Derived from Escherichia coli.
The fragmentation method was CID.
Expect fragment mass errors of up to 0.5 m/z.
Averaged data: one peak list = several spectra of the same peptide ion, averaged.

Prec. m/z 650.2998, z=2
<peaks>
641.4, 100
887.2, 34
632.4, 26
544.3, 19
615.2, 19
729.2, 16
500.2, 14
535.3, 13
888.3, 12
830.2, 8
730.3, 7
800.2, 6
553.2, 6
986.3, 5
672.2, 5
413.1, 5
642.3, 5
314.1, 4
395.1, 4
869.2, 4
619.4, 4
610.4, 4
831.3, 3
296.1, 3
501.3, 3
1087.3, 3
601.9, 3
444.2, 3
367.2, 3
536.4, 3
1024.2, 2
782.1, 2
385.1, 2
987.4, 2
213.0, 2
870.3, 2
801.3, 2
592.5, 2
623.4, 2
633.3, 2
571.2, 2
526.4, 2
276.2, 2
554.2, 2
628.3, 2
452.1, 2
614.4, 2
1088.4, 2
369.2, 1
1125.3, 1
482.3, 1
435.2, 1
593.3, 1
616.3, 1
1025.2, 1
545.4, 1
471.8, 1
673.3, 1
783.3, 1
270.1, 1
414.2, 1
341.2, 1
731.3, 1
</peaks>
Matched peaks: 500.2: y4, 615.2: y5 +D, 672.2: y6 +G, 729.2: y7 +G, 830.2: y8 +T, 887.2: y9 +G, 444.2: y9++, 986.3: y10 +V, 1087.3: y11 +T, 544.3: y11++, 601.9: y12++ +D, 213.0: b2 +PD, 314.1: b3 +T, 571.2: b6 +VGT, 800.2: b9 +GGD, 1024.2: b11 +SH, 535.3: y11-H2O++, 296.1: b3-H2O, 553.2: b6-H2O, 385.1: a4, 641.4: precursor-H2O++, 501.3: y4 isotope, 554.2: b6-H2O isotope, 616.3: y5 isotope, 673.3: y6 isotope, 730.3: y7 isotope, 801.3: b9 isotope, 831.3: y8 isotope, 888.3: y9 isotope, 987.4: y10 isotope, 1025.2: b11 isotope, 1088.4: y11 isotope
Assignment: PDTVGTGGDSHTR
P(correct): 99%
Alternative assignments: n/a
Modifications: none | Monoisotopic mass: 1298.5851 Da | Intensity explained: 77% | Protein: Aconitate hydratase B (acnB, P36683) | Protein positions: 489-501